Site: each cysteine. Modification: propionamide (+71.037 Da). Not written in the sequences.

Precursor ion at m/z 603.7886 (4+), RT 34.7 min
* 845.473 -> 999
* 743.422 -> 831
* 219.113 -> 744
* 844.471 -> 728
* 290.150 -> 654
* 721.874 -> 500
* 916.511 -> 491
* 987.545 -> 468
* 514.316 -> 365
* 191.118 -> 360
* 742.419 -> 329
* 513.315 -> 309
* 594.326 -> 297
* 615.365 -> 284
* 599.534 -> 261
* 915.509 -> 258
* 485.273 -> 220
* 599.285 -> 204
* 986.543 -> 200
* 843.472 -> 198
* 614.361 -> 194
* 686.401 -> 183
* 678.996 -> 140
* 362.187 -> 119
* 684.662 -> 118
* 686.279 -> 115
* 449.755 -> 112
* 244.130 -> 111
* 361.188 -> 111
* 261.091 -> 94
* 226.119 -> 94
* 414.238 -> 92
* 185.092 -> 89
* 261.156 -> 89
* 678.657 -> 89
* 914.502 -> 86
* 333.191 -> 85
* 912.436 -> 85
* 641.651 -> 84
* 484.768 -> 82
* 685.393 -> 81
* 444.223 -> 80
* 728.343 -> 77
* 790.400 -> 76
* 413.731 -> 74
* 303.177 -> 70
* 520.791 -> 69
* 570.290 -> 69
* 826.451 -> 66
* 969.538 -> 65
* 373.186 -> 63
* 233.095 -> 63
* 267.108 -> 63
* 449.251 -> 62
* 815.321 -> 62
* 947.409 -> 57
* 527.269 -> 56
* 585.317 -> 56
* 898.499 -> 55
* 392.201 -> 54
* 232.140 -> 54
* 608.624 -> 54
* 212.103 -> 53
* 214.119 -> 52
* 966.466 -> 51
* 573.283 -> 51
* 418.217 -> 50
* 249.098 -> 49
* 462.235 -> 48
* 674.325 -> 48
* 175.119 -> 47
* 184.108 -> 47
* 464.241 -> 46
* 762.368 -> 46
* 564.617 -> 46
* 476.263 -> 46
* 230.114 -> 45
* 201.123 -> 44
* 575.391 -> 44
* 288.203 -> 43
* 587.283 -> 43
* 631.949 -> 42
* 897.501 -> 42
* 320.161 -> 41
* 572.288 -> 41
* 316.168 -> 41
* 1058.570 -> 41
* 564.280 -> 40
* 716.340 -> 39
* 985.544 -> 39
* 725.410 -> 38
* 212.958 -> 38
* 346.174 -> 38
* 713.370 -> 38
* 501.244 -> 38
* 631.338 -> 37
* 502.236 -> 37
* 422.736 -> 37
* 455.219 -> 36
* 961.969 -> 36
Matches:
  QTMQ(deam)VDEHPRPQTTMEQLNK	possible
  QTMQVDEHPRPQTTMEQLNK picked at isotope +1	possible
A deamidated peptide is hard to tell from a heavier isotope of the unmodified one.
Source protein: 3-ketoacyl-CoA thiolase, mitochondrial (ACAA2, Q3T0R7)
Taxon: Bos taurus
Assigned peaks, taking the likeliest candidate:
212.103: b2-H2O
230.114: b2
244.130: y2-NH3
261.156: y2
373.186: y6-NH3++
485.273: y4-NH3
527.269: y13+++
570.290: y14+++
599.285: p-H2O++++
599.534: p-NH3++++
608.624: y15+++
631.338: y5
641.651: y16+++
684.662: y17+++
686.279: b6-H2O
713.370: y12-NH3++
721.874: y12++
728.343: y18+++
762.368: y6
790.400: y13++
815.321: b7-H2O
912.436: y15++
947.409: b16-NH3++
961.969: y16++

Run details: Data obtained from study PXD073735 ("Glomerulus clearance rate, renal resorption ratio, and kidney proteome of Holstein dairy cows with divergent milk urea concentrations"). The sample comes from Bos taurus. Sample details: strain: German Holstein; material: kidney cortex and medulla; medium: total mixed ration, 15% crude protein. Proteins were cut into peptides with trypsin. MS used: Q Exactive HF.